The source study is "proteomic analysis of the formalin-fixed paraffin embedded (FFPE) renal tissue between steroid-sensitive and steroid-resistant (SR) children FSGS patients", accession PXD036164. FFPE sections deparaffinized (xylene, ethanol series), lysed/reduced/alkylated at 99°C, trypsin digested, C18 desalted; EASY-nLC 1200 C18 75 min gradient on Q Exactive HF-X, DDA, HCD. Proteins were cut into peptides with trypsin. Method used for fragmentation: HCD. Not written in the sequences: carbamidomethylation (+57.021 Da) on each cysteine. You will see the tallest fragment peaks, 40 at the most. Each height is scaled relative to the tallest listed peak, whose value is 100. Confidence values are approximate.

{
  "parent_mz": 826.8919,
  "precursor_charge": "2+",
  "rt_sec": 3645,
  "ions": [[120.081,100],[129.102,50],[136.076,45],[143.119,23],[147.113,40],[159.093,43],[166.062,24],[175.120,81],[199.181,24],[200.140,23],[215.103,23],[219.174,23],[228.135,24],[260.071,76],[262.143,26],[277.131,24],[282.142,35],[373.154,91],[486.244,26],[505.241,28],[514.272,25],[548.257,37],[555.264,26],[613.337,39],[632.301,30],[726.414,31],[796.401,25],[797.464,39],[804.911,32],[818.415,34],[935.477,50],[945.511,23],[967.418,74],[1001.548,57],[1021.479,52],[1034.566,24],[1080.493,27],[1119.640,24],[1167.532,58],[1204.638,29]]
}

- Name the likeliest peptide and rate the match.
  (+27.99)-ACLISLGYDVENDR [0.90]

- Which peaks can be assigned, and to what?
  175.12 y1 | 632.30 y5 | 967.42 y8 | 1080.49 y9 | 1167.53 y10 | 260.07 b2 | 373.15 b3 | 486.24 b4 | 1021.48 b9 | 555.26 b5-H2O | 136.08 Imm-Y